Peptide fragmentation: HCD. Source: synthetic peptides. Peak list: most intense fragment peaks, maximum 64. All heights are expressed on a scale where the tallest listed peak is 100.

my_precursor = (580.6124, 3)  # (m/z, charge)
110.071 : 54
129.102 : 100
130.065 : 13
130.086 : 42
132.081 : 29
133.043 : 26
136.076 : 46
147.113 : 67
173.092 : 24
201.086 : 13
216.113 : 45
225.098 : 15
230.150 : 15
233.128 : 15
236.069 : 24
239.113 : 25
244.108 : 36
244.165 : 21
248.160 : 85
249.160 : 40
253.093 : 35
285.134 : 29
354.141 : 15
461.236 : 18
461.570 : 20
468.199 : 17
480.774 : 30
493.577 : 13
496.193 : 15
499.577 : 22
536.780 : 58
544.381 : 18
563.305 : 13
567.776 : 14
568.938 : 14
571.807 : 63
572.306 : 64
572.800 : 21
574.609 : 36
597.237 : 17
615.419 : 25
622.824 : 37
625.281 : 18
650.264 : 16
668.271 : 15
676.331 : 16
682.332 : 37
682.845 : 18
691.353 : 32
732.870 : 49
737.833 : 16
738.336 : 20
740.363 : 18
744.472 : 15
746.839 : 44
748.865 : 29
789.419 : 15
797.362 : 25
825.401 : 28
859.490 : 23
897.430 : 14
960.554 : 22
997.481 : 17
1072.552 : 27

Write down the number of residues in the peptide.
15 residues long.

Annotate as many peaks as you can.
147.11 y1 +K, 248.16 y2 +T, 1072.55 y9, 536.78 y9++, 622.82 y11++ +TA, 691.35 y12++ +H, 461.24 y12+++, 748.87 y13++ +D, 499.58 y13+++, 244.11 b2 +GW, 496.19 b4 +DH, 597.24 b5 +T, 746.84 b13++, 797.36 b14++ +T, 129.10 y1-H2O, 130.09 y1-NH3, 230.15 y2-H2O, 650.26 b6-H2O, 737.83 b13-H2O++, 216.11 a2, 468.20 a4, 574.61 prec-H2O+++, 173.09 int TA, 225.10 int DH-CO, 239.11 int HT, 253.09 int DH, 354.14 int DHT, 110.07 H immonium, 461.57 y12+++ iso1, 738.34 b13-H2O++ iso1

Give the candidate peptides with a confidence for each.
GWDHTAPGHRTFETK (high)